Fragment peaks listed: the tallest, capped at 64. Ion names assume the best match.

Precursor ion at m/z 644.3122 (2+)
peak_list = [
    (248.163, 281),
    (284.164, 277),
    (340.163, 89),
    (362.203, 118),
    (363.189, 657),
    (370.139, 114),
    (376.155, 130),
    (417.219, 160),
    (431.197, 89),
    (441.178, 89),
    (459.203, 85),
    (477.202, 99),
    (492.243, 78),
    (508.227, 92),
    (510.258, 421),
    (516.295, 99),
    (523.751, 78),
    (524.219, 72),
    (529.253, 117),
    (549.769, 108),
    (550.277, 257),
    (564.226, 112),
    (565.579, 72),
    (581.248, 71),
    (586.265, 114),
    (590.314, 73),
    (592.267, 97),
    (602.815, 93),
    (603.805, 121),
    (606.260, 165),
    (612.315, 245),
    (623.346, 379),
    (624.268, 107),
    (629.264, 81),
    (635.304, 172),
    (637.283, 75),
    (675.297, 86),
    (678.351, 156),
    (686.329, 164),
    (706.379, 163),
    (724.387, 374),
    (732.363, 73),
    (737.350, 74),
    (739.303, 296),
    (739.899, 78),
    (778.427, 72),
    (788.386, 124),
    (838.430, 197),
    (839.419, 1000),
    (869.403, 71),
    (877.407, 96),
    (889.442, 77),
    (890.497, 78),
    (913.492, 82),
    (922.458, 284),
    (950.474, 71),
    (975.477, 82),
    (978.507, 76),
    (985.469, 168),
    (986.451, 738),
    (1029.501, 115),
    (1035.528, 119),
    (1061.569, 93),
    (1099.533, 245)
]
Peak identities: y2+ = 248.163 | b3-H2O+ = 284.164 | y3+ = 363.189 | internal LM[Oxidation]D = 376.155 | b4-H2O+ = 431.197 | internal TLM[Oxidation]D = 477.202 | y4-H2O+ = 492.243 | y4+ = 510.258 | y9++ = 550.277 | b5+ = 564.226 | precursor-CH4SO++ = 612.315 | y5+ = 623.346 | precursor-H2O++ = 635.304 | y6-H2O+ = 706.379 | y6+ = 724.387 | y7+ = 839.419 | y8-CH4SO+ = 922.458 | y8+ = 986.451 | y9+ = 1099.533
Matches:
- STLM[Oxidation]DTLFN[Deamidated]TK: 0.98
Mods: oxidation on M4 and deamidation on N9; Elemental formula: C55H90N12O21S; Calculated monoisotopic mass: 1286.6064 Da; Matched intensity: 56%; Bonds covered: 8 of 10; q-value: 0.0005; Measured neutral mass: 1286.610 Da; Order not shown by the fragments: S1-T2, T10-K11

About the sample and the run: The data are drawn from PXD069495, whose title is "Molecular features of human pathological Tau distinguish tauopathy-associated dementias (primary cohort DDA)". Sample species: Homo sapiens. The sample: material: cerebral cortex; clinical group: chronic traumatic encephalopathy; extract: sarkosyl-insoluble fraction. The protease here was trypsin. MS used: timsTOF Pro.